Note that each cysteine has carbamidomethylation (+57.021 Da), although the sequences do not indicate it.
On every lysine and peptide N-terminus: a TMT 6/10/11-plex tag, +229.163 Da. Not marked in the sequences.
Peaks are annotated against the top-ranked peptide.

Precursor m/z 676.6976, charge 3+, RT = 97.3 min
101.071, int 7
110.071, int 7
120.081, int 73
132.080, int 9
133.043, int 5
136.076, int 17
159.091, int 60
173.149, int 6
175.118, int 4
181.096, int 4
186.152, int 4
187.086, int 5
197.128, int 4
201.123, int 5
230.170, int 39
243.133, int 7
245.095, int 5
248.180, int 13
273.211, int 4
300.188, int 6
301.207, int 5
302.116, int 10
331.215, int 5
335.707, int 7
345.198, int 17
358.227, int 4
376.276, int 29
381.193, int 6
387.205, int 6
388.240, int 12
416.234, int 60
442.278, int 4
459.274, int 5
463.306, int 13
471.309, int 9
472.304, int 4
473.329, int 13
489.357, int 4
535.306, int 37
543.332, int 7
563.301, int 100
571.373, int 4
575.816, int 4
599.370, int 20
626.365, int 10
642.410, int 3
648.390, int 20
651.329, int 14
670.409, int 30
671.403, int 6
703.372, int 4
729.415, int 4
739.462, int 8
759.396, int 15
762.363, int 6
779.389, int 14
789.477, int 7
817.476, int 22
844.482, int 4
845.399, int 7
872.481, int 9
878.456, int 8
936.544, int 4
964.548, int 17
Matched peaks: 120.08 is immonium F, 159.09 is immonium W, 230.17 is cleaved tag, 670.41 is b5, 376.28 is y1, 817.48 is b6, 599.37 is b4, 964.55 is b7, 651.33 is y3, 779.39 is y4, 471.31 is b3, 878.46 is y5, 789.48 is a6, 101.07 is immonium Q, 762.36 is y4-17, 381.19 is y4-18^2, 133.04 is immonium C(cam), 301.21 is b1, 358.23 is b2, 936.54 is a7, 273.21 is a1, 571.37 is a4, 642.41 is a5
Possible peptides:
#1 AGLQAFFWVQDCK | 0.99
Modified residues: only the fixed ones
Calculated mass: 2027.0704 Da
Precursor error: +0.3 ppm
Explained intensity: 44%
Backbone bonds with an ion: 11 of 12
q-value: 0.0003
From protein: ferroxidase (CP, A0A3Q1NJB1)
Taxon: Bos taurus
Observed mass: 2027.071 Da
Order taken from the database: D11-C12

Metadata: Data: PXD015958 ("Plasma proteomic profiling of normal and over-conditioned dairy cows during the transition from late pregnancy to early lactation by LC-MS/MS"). The analysed material came from Bos taurus. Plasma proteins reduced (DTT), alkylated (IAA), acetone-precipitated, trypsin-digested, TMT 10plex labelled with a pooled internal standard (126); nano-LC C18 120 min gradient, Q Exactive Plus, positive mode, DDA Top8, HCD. Proteolysis: trypsin. Acquisition instrument: Q Exactive Plus.